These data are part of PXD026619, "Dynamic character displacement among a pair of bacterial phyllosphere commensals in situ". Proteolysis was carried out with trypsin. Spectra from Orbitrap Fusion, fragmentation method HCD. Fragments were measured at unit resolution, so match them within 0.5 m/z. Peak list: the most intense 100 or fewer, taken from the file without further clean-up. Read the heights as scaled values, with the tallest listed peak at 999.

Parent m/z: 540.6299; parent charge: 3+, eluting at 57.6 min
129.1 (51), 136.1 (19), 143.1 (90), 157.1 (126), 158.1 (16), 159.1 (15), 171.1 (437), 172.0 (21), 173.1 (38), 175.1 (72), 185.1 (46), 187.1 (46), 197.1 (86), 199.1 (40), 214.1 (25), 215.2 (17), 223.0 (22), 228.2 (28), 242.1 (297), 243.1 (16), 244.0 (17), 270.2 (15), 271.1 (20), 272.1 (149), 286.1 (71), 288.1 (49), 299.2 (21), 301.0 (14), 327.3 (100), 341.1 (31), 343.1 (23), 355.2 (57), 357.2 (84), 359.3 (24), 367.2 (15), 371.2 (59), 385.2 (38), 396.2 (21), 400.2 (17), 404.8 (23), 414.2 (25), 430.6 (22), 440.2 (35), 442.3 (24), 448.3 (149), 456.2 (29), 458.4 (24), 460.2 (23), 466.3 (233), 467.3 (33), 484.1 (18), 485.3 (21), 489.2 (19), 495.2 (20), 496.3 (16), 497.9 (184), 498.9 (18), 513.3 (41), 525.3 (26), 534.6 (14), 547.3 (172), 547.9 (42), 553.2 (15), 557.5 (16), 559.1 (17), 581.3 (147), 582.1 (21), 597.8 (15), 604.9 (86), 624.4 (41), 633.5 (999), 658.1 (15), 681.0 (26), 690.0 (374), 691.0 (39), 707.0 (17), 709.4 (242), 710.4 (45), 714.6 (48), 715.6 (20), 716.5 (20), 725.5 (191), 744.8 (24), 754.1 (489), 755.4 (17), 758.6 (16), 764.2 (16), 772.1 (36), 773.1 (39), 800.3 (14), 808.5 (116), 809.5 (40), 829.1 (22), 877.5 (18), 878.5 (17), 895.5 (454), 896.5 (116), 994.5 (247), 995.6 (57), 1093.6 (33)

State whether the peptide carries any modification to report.
No, there is none to report.

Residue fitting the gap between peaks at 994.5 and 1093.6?
The peaks are 99.1 apart, matching valine (V) with residue mass 99.1.

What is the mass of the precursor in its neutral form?
1618.868 Da, found by subtracting 1.00728 from the m/z and multiplying the difference by 3.

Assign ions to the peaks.
y1 +R at 175.1, y4 +GYA at 466.3, y5 +D at 581.3, y6 +K at 709.4, y7 +V at 808.5, y7^2 at 404.8, y8 +S at 895.5, y9 +V at 994.5, y9^2 at 497.9, y10 +V at 1093.6, y10^2 at 547.3, y11^2 +D at 604.9, y12^2 +G at 633.5, y13^2 +I at 690.0, y15^2 +GA at 754.1, b2 +LG at 171.1, b3 +A at 242.1, b4 +I at 355.2, y1-H2O at 157.1, y2-H2O at 228.2, a2 at 143.1, a3 at 214.1, a4 at 327.3, y8^2 or y4-H2O at 448.3, y14^2 or b8 at 725.5, y4 iso1 at 467.3, y5 iso1 at 582.1, y6 iso1 at 710.4, y7 iso1 at 809.5, y8 iso1 at 896.5, y9 iso1 at 995.6

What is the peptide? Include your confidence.
LGAIGDVVSVKDGYAR
Estimated probability: 99%

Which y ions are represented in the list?
y1, y4, y5, y6, y7, y8, y9, y10, y11, y12, y13 and y15.